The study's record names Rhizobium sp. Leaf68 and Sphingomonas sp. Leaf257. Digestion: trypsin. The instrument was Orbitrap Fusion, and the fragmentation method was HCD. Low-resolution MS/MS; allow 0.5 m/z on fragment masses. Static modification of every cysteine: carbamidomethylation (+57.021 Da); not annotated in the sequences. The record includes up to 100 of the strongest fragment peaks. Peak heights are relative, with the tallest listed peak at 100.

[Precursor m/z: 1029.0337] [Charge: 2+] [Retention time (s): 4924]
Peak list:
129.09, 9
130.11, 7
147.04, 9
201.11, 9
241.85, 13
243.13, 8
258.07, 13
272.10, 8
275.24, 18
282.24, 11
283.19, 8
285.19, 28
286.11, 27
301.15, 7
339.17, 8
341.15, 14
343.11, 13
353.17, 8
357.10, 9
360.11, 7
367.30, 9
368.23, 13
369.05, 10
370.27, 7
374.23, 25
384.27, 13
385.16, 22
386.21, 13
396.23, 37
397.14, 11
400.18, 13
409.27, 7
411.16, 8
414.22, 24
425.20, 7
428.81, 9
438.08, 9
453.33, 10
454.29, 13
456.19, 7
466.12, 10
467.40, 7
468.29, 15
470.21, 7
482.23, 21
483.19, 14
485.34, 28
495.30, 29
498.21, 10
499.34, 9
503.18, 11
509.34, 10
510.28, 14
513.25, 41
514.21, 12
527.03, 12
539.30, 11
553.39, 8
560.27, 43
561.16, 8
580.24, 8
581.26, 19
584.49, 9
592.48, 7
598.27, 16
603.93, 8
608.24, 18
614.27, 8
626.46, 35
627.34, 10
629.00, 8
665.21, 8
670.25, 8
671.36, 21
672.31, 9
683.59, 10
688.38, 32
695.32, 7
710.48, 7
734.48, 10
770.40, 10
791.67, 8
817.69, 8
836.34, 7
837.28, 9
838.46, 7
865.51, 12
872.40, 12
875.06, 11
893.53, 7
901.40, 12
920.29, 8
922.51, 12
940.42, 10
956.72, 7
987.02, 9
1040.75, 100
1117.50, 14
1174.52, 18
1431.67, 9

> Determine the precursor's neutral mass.
In daltons, 2056.053, from (m/z − 1.00728) × 2.

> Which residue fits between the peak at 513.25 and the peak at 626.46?
The match is leucine or isoleucine (L/I): gap 113.21, residue mass 113.08.

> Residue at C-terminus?
That is lysine (K).

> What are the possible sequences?
GALGDVLGSLGSENVQGEVQK 0.99

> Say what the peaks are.
147.04 [y1] | 275.24 [y2] | 374.23 [y3] | 503.18 [y4] | 560.27 [y5] | 688.38 [y6] | 901.40 [y8] | 1117.50 [y10] | 1174.52 [y11] | 1431.67 [y14] | 129.09 [b2] | 414.22 [b5] | 513.25 [b6] | 626.46 [b7] | 770.40 [b9] | 940.42 [b11] | 671.36 [y6-NH3] | 396.23 [b5-H2O] | 495.30 [b6-H2O] | 608.24 [b7-H2O] | 665.21 [b8-H2O] | 865.51 [b10-H2O] | 922.51 [b11-H2O] | 598.27 [a7] | 485.34 [a6 or y4-H2O] | 397.14 [b5-H2O M+1] | 514.21 [b6 M+1] | 561.16 [y5 M+1] | 627.34 [b7 M+1] | 672.31 [y6-NH3 M+1]